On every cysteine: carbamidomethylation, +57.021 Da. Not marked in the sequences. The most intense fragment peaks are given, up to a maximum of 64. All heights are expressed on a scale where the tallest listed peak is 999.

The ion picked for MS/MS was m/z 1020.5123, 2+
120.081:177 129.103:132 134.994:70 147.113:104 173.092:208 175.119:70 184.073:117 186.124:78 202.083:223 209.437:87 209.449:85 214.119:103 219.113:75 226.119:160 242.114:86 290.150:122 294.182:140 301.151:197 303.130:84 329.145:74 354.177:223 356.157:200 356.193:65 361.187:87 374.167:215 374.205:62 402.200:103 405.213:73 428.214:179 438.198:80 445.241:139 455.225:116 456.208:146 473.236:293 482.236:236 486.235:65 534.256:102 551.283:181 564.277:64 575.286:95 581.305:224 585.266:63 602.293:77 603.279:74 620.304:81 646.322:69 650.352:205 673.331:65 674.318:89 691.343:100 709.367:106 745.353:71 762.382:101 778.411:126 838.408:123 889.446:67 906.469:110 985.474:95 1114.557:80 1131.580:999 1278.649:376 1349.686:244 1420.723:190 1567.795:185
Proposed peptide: ATSNVFAAFPQQQVQEFK (99%)
Theoretical neutral mass: 2039.0112 Da
Bond coverage: 13 of 17
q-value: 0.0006
Observed mass: 2039.010 Da
Stretches of unproven order: A1-T2, S3-N4, P10-Q11, Q15-E16
Fragment ions:
120.081 177 imm(F)
129.103 132 y1-18
134.994 70 ?
147.113 104 y1
173.092 208 b2
175.119 70 ?
184.073 117 int(SN-18)
186.124 78 int(NV-28)
202.083 223 int(SN)
209.437 87 ?
209.449 85 ?
214.119 103 int(NV)
219.113 75 int(FA)
226.119 160 int(PQ)
242.114 86 b3-18
290.150 122 int(FAA)
294.182 140 y2
301.151 197 int(SNV)
303.130 84 int(TSN)
329.145 74 ?
354.177 223 int(PQQ)
356.157 200 b4-18
356.193 65 int(QQV)
361.187 87 int(NVF)
374.167 215 b4
374.205 62 ?
402.200 103 int(TSNV)
405.213 73 y3-18
428.214 179 ?
438.198 80 ?
445.241 139 a5
455.225 116 b5-18
456.208 146 b5-17
473.236 293 b5
482.236 236 int(PQQQ)
486.235 65 ?
534.256 102 y4-17
551.283 181 y4
564.277 64 ?
575.286 95 ?
581.305 224 int(PQQQV)
585.266 63 ?
602.293 77 b6-18
603.279 74 b6-17
620.304 81 b6
646.322 69 ?
650.352 205 y5
673.331 65 b7-18
674.318 89 b7-17
691.343 100 b7
709.367 106 int(PQQQVQ)
745.353 71 b8-17
762.382 101 b8
778.411 126 y6
838.408 123 ?
889.446 67 y7-17
906.469 110 y7
985.474 95 ?
1114.557 80 y9-17
1131.580 999 y9
1278.649 376 y10
1349.686 244 y11
1420.723 190 y12
1567.795 185 y13

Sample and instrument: organism=Macrostomum lignano. Conditions of this sample: strain: DV1. The peptides come from proteins digested with trypsin. Instrument = Q Exactive; fragmentation = HCD.